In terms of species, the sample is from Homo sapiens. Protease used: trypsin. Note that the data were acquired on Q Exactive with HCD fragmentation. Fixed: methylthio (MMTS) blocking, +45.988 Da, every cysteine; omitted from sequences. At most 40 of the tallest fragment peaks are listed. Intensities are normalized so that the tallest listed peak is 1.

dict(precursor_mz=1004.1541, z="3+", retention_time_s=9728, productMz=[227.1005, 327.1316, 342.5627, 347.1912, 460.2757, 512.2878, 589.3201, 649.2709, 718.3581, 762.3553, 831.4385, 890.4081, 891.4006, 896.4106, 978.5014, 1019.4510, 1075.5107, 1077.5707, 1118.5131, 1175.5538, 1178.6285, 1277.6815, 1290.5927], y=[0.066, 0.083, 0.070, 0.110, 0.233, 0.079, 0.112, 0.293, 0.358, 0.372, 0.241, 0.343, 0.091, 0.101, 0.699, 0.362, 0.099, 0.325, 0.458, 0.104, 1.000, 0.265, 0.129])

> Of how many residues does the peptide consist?
The peptide is 26 residues long.

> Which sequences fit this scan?
1. YYNAHIQEVGNENNSVTVFIEELAEK (99%)

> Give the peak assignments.
327.1316	b2
347.1912	y3
460.2757	y4
589.3201	y5
649.2709	b5
718.3581	y6
762.3553	b6
831.4385	y7
890.4081	b7
978.5014	y8
1019.4510	b8
1077.5707	y9
1118.5131	b9
1175.5538	b10
1178.6285	y10
1277.6815	y11

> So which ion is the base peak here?
m/z 1178.6285 is labelled y10, which refers to the last 10 residues (TVFIEELAEK), charge 1+.

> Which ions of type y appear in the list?
y3, y4, y5, y6, y7, y8, y9, y10 and y11.

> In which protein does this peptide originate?
UDP-N-acetylglucosamine transferase subunit ALG13 (ALG13, Q9NP73), residues 509 to 534.

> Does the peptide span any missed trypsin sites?
The peptide contains none.